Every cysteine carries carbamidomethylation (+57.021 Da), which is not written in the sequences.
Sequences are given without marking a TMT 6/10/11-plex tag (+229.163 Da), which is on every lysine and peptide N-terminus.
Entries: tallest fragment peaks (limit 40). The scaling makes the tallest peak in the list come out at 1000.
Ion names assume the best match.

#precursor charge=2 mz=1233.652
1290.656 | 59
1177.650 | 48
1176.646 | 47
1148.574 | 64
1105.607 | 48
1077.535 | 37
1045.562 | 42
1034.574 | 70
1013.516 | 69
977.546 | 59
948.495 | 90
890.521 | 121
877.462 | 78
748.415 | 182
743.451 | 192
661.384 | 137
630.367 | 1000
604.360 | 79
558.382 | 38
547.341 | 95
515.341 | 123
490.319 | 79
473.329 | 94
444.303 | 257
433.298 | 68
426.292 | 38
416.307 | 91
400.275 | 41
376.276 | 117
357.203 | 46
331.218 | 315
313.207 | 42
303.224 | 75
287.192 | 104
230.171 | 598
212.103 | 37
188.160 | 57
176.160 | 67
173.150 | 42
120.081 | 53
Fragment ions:
mz,ion
120.081,F immonium
230.171,intact tag
303.224,a1
331.218,b1
376.276,y1
416.307,a2
426.292,b2-H2O
433.298,y2
444.303,b2
490.319,y3
515.341,b3
547.341,y4
604.360,y5
630.367,b4
661.384,y6
743.451,b5
748.415,y7
877.462,y8
890.521,b6
948.495,y9
977.546,b7
1034.574,b8
1077.535,y10
1105.607,b9
1148.574,y11
1176.646,b10
1177.650,b10 M+1
1290.656,y13
Matches: {"TLADLFSGAAAAAEAESGGGGGK": 0.75, "something else": 0.25}

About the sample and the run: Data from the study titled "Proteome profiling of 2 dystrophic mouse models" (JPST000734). The material is from Mus musculus. Digestion enzyme: trypsin. How were the spectra acquired? On Q Exactive, using HCD.